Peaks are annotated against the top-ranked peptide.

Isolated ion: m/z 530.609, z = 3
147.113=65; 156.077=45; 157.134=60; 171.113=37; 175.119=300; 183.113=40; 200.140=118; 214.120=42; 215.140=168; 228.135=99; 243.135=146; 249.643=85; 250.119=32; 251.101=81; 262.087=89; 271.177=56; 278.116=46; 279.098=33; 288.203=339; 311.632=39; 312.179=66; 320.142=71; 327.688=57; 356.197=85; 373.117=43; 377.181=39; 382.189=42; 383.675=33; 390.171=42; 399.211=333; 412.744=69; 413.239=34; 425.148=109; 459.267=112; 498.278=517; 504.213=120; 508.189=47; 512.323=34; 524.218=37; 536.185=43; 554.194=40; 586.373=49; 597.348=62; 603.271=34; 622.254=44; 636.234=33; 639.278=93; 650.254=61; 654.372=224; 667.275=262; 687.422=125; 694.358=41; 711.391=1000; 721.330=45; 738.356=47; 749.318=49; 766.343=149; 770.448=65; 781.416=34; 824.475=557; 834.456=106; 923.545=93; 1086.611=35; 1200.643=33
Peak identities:
ion	m/z
y1 +R	175.119
y2 +H	312.179
y3 +S	399.211
y4 +V	498.278
y4^2	249.643
y5 +V	597.348
y6 +G	654.372
y6^2	327.688
y7 +G	711.391
y7^2	356.197
y8 +L	824.475
y8^2	412.744
y9 +V	923.545
y10 +Y	1086.611
y11 +N	1200.643
b2 +LE	243.135
b3 +M(+15.99)	390.171
b4 +N	504.213
b5 +Y	667.275
b6 +V	766.343
y7-NH3	694.358
b5-NH3	650.254
b6-NH3	749.318
a2	215.140
a5	639.278
internal-LG	171.113
internal-GGV	214.120
internal-LGG	228.135
internal-NY-CO	250.119
internal-M(+15.99)N	262.087
internal-NY	278.116
internal-NYV	377.181
internal-M(+15.99)NY	425.148
internal-M(+15.99)NYV	524.218
internal-EM(+15.99)NY	554.194
Proposed peptide: LEM(+15.99)NYVLGGVVSHR (99%)
Mods: oxidation on M3
Calculated mass: 1588.8032 Da
Matched intensity: 73%
Bonds covered: 12 of 13
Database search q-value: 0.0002
Protein's organism: Mus musculus
Observed mass: 1588.805 Da

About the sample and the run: Organism of origin: Mus musculus. Washed mouse platelets stimulated with thrombin (0.5 U/ml, 5 min); releasate and pellet lysed in SDC, reduced, alkylated, trypsin-digested, StageTip cleanup; nanoLC C18 50 cm, 70 min gradient, Orbitrap DDA top-20 HCD. Conditions of this sample: genotype: wild type; material: platelet releasate; treatment: thrombin 0.5 U/ml; time: 5 min; sex: male. Protease for the digest: trypsin. Recorded with HCD fragmentation (instrument: Q Exactive HF).